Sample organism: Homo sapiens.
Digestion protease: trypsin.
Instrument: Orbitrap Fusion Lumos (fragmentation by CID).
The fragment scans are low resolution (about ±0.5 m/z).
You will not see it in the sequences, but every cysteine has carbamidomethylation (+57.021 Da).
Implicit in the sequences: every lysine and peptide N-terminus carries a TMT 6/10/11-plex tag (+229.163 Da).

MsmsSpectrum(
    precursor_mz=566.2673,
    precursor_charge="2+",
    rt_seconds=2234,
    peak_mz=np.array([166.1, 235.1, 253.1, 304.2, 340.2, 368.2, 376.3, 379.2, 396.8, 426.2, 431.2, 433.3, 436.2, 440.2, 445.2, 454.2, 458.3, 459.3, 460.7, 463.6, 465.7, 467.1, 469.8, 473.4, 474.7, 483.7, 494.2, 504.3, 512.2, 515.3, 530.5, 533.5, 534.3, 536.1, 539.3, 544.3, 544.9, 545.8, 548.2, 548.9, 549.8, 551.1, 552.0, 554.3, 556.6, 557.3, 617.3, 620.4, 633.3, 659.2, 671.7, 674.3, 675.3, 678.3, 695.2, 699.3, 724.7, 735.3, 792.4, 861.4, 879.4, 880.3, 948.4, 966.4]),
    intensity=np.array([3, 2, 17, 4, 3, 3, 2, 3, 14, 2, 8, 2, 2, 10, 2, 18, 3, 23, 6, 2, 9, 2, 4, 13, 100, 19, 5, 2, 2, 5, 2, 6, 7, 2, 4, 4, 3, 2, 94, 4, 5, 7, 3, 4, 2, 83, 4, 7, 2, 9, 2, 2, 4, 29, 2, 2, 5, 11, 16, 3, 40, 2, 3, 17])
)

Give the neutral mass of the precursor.
A neutral mass of 1130.520 Da follows from (m/z − 1.00728) × 2.

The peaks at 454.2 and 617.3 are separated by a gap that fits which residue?
Measured gap 163.1 versus residue mass 163.1: a match to tyrosine (Y).

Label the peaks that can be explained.
- prec-18^2, 557.3
- b9, 879.4
- b6, 678.3
- y5, 454.2
- b10, 966.4
- y2, 253.1
- b8, 792.4
- b7, 735.3
- b4-18, 440.2
- b5, 515.3
- y6, 617.3
- y3, 340.2
- b9-18, 861.4
- b4, 458.3
- y1, 166.1
- b10-18, 948.4
- y4-18, 379.2
- y5-18, 436.2
- b9 13C, 880.3

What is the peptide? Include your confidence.
GGGGGYGGSSF (99%)

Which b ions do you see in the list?
b4, b5, b6, b7, b8, b9 and b10.

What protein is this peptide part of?
Heterogeneous nuclear ribonucleoprotein A0 (HNRNPA0, Q13151), residues 295 to 305.